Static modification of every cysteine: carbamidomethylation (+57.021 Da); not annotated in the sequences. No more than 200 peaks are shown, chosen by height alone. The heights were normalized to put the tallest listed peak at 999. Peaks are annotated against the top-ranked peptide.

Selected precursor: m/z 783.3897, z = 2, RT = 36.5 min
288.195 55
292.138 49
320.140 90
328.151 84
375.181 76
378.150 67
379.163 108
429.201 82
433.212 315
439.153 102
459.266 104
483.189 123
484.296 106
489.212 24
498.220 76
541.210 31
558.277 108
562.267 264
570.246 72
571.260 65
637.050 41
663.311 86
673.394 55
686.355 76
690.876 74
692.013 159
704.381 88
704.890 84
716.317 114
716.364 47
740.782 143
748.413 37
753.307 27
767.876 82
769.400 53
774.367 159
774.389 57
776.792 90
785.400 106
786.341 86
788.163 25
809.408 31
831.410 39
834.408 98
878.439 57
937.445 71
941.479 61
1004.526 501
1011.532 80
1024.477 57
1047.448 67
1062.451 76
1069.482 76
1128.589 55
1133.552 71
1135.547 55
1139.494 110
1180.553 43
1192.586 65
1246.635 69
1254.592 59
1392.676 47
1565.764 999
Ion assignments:
m/z 1004.526: y8
m/z 1133.552: y9 +E
m/z 1246.635: y10 +I
m/z 320.140: b3 +[Gln->pyro-Glu]-QAH
m/z 433.212: b4 +I
m/z 562.267: b5 +E
m/z 663.311: b6 +T
m/z 785.400: y6-NH3
m/z 558.277: y9-H2O++
m/z 292.138: a3
m/z 774.389: prec-H2O++
Best hit: [Gln->pyro-Glu]-QAHIETTAQEIWR, 0.90
Elemental formula: C69H104N20O22
Precursor error: +0.9 ppm
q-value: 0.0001
Organism: Brucella abortus
Observed mass: 1564.765 Da
Order not shown by the fragments: Q1-H3, T7-R13

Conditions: Sample organism: Brucella abortus. Conditions of this sample: material: cell lysate; extract: Strep-tag affinity pull-down of MpcA (MagStrep XT beads). Proteins were subjected to digestion with trypsin. The instrument used was timsTOF Pro.